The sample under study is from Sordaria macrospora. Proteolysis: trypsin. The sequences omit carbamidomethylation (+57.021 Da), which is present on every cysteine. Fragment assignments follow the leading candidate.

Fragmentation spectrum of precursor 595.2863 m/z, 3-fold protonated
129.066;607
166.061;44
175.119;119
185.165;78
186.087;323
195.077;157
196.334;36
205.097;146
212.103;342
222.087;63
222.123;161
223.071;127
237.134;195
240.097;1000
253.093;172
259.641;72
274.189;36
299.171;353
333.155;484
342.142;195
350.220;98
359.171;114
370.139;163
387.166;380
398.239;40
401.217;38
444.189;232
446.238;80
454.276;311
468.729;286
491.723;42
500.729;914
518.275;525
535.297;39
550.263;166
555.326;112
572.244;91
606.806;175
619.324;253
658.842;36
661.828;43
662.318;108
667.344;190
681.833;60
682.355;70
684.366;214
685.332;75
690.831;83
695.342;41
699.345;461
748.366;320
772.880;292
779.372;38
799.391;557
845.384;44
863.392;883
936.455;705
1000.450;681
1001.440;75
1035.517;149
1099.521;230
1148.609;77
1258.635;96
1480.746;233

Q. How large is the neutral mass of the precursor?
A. 1782.837 Da, where the mass equals 3 times (m/z − 1.00728).

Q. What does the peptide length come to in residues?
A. Residues: 15.

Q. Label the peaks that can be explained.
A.
y1: 175.119
y2: 274.189
y4: 518.275
y4++: 259.641
y5: 619.324
y6: 748.366
y7: 863.392
y8: 1000.450
y8++: 500.729
y9: 1099.521
y9++: 550.263
y10++: 606.806
y12++: 699.345
y13++: 772.880
b2: 240.097
b3: 387.166
b4: 444.189
b5: 572.244
b6: 685.332
y4-CH4SO: 454.276
y5-CH4SO: 555.326
y6-CH4SO: 684.366
y7-CH4SO: 799.391
y7-H2O: 845.384
y8-CH4SO: 936.455
y8-CH4SO++: 468.729
y8-H2O++: 491.723
y9-CH4SO: 1035.517
y10-CH4SO: 1148.609
y11-H2O++: 661.828
y11-NH3++: 662.318
y12-CH4SO++: 667.344
y12-NH3++: 690.831
y13-CH4SO: 1480.746
b2-H2O: 222.087
b2-NH3: 223.071
b3-NH3: 370.139
a2: 212.103
a3: 359.171
int GQ: 186.087
int FG: 205.097
int VH: 237.134
int HD: 253.093
int GQL: 299.171
int QFG: 333.155
int LVH: 350.220
int GQLV: 398.239
int FGQL: 446.238

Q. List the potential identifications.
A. [-17.0265]-QQFGQLVHDETPM[+15.9949]VR (99%)

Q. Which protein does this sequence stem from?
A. Protein phosphatase PP2A regulatory subunit A (SMACR_01919, A0A8S8ZHQ9), residues 169 to 183.

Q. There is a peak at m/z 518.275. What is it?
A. The signal at m/z 518.275 is annotated y4: the last 4 residues (PMVR), charge 1+.

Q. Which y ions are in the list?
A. y1, y2, y4, y5, y6, y7, y8, y9, y10, y12 and y13.

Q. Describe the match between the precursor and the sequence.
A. The computed m/z is 595.2859; the error is therefore +0.6 ppm.